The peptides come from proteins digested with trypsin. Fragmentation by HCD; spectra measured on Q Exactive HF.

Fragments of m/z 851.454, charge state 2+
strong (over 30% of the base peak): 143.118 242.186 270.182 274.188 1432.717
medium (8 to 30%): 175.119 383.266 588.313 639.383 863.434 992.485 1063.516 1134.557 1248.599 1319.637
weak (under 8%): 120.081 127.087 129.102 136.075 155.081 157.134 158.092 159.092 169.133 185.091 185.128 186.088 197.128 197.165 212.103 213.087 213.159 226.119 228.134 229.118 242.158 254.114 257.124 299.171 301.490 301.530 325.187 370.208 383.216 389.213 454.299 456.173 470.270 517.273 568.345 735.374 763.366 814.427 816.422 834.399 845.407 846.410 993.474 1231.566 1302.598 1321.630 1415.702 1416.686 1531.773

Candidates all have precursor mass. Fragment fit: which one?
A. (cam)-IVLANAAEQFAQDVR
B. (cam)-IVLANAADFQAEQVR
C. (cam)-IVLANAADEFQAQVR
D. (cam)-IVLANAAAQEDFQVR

Candidate A.

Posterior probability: 0.85
Peak annotations:
* 143.118 = a1
* 242.186 = a2
* 270.182 = b2
* 274.188 = y2
* 1432.717 = y13
* 1319.637 = y12
* 383.266 = b3
* 1248.599 = y11
* 1063.516 = y9
* 175.119 = y1
* 639.383 = b6
* 992.485 = y8
* 1134.557 = y10
* 863.434 = y7
* 588.313 = y5
* 1415.702 = y13-NH3
* 735.374 = y6
* 454.299 = b4
* 299.171 = int. LAN
* 1231.566 = y11-NH3
* 120.081 = imm F
* 1302.598 = y12-NH3
* 846.410 = y7-NH3
* 517.273 = y4
* 389.213 = y3
* 370.208 = int. LANA
* 213.159 = int. VL
* 568.345 = b5
* 257.124 = int. ANA
* 186.088 = int. AN
* 158.092 = y1-NH3
* 185.128 = int. LA
* 1531.773 = y14
* 157.134 = int. LA-CO